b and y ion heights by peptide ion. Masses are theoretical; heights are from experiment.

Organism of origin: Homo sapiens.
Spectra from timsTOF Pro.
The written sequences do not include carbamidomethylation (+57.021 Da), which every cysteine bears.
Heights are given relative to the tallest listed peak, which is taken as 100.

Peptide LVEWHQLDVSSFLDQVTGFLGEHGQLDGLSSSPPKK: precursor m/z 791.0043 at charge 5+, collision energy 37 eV
- 372.261/42 = y3
- 469.313/61 = y4
- 511.259/58 = b8^2
- 556.345/71 = y5
- 560.793/94 = b9^2
- 564.817/96 = y11^2
- 643.377/69 = y6
- 665.341/71 = b5
- 730.409/85 = y7
- 777.901/68 = b13^2
- 790.407/94 = y15^2
- 793.399/62 = b6
- 818.918/100 = y16^2
- 835.415/74 = b14^2
- 875.460/92 = y17^2
- 900.515/87 = y9
- 906.483/42 = b7
- 948.978/62 = b16^2
- 948.994/74 = y18^2
- 977.505/70 = y19^2
- 1015.542/39 = y10
- 1021.510/36 = b8
- 1028.013/99 = b18^2
- 1028.029/9 = y20^2
- 1077.563/74 = y21^2
- 1120.579/48 = b9
- 1128.626/58 = y11
- 1141.592/66 = y22^2
- 1207.611/57 = b10
- 1256.684/18 = y12
- 1294.643/78 = b11
- 1654.815/8 = b30^2

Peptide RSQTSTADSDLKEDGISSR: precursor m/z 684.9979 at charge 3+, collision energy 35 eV
- 349.183/48 = y3
- 424.199/37 = b8^2
- 446.230/77 = y8^2
- 462.267/77 = y4
- 473.247/66 = b4
- 502.772/80 = y9^2
- 519.289/23 = y5
- 525.228/49 = b10^2
- 560.279/55 = b5
- 560.286/47 = y10^2
- 603.802/94 = y11^2
- 634.315/46 = y6
- 661.315/49 = y12^2
- 661.326/30 = b6
- 710.339/66 = b13^2
- 732.363/98 = b7
- 763.358/79 = y7
- 767.853/81 = b14^2
- 796.363/100 = b15^2
- 847.390/59 = b8
- 891.453/43 = y8
- 934.422/52 = b9
- 948.943/53 = y18^2
- 1004.537/52 = y9
- 1049.449/48 = b10
- 1162.533/68 = b11
- 1392.660/7 = y13

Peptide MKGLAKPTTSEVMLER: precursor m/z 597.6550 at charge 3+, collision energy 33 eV
- 417.246/75 = y3
- 548.286/65 = y4
- 581.792/81 = y10^2
- 645.840/90 = y11^2
- 647.354/73 = y5
- 766.411/100 = y14^2
- 776.397/70 = y6
- 830.459/77 = y15^2
- 863.429/80 = y7
- 964.477/64 = y8
- 1065.525/46 = y9
- 1162.577/74 = y10
- 1290.672/56 = y11

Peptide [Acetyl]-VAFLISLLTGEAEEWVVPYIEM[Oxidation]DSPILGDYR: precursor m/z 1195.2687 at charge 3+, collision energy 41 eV
- 623.315/100 = y5
- 736.399/76 = y6
- 1424.673/57 = y12

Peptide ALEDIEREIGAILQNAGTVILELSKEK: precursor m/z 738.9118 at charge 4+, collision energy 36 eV
- 604.366/100 = y5
- 733.409/82 = y6
- 959.577/79 = y8
- 997.531/62 = b19^2
- 1069.552/66 = b9
- 1216.715/10 = y11
- 1287.752/47 = y12

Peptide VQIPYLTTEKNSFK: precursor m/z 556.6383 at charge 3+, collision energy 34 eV
- 341.218/7 = b3
- 376.701/45 = y6^2
- 438.271/36 = b4
- 615.822/64 = y10^2
- 623.351/7 = y5
- 687.867/100 = b12^2
- 752.394/83 = y6
- 761.401/62 = b13^2
- 815.466/37 = b7
- 853.441/56 = y7
- 916.514/47 = b8
- 954.489/84 = y8
- 1327.689/7 = y11

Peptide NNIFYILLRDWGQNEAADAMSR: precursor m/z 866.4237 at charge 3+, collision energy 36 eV
- 229.093/30 = b2
- 342.177/83 = b3
- 464.229/17 = y4
- 489.246/60 = b4
- 579.255/74 = y5
- 650.293/29 = y6
- 652.309/53 = b5
- 721.330/40 = y7
- 725.804/69 = y13^2
- 765.393/46 = b6
- 803.855/66 = y14^2
- 850.372/24 = y8
- 860.397/69 = y15^2
- 878.477/42 = b7
- 916.939/87 = y16^2
- 938.971/77 = b15^2
- 964.415/44 = y9
- 973.481/59 = y17^2
- 974.489/100 = b16^2
- 1055.013/56 = y18^2
- 1067.521/27 = b18^2
- 1128.547/83 = y19^2
- 1185.089/33 = y20^2

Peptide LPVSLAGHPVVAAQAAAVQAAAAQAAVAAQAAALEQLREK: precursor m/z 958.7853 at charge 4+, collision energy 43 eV
- 486.287/100 = b10^2
- 535.821/69 = b11^2
- 571.340/65 = b12^2
- 670.888/68 = b14^2
- 706.406/60 = b15^2
- 741.925/70 = b16^2
- 777.444/66 = b17^2
- 784.941/32 = y15^2
- 884.489/72 = y17^2
- 920.008/44 = y18^2
- 926.526/51 = b20^2
- 955.526/71 = y19^2
- 991.045/32 = y20^2
- 997.563/74 = b22^2
- 1026.563/54 = y21^2
- 1090.593/40 = y22^2
- 1140.127/56 = y23^2
- 1175.646/77 = y24^2
- 1211.164/51 = y25^2
- 1256.696/23 = y11

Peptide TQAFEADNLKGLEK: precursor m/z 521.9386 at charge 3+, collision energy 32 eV
- 230.114/61 = b2
- 276.155/67 = y2
- 446.261/100 = y4
- 574.356/79 = y5
- 687.440/69 = y6
- 801.483/78 = y7
- 916.510/71 = y8
- 987.547/38 = y9
- 1116.589/64 = y10

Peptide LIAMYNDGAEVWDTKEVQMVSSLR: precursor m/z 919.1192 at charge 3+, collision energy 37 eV
- 375.235/30 = y3
- 429.253/46 = b4
- 462.267/75 = y4
- 592.316/85 = b5
- 692.376/31 = y6
- 696.861/48 = y12^2
- 706.359/39 = b6
- 789.901/66 = y13^2
- 820.435/39 = y7
- 839.435/59 = y14^2
- 903.956/61 = y15^2
- 918.927/88 = b16^2
- 919.503/20 = y8
- 949.445/39 = b9
- 967.986/27 = y17^2
- 968.461/61 = b17^2
- 1025.499/53 = y18^2
- 1078.487/31 = b10
- 1082.521/66 = y19^2
- 1164.052/53 = y20^2
- 1177.556/41 = b11
- 1229.573/100 = y21^2
- 1265.091/47 = y22^2
- 1321.633/57 = y23^2
- 1578.794/6 = y13

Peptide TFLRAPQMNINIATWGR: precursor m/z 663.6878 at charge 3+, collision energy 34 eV
- 418.220/35 = y3
- 519.267/38 = y4
- 589.346/40 = b5
- 590.305/100 = y5
- 703.389/41 = y6
- 814.428/36 = y14^2
- 814.457/51 = b7
- 817.432/61 = y7
- 870.970/58 = y15^2
- 945.497/24 = b8
- 1059.540/47 = b9
- 1172.625/40 = b10

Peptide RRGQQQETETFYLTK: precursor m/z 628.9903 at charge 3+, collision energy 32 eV
- 361.245/85 = y3
- 451.237/76 = y7^2
- 492.752/82 = b8^2
- 524.308/20 = y4
- 557.273/77 = b9^2
- 566.282/83 = y9^2
- 607.797/54 = b10^2
- 681.331/67 = b11^2
- 762.863/100 = b12^2
- 819.405/94 = b13^2
- 869.929/64 = b14^2
- 901.467/48 = y7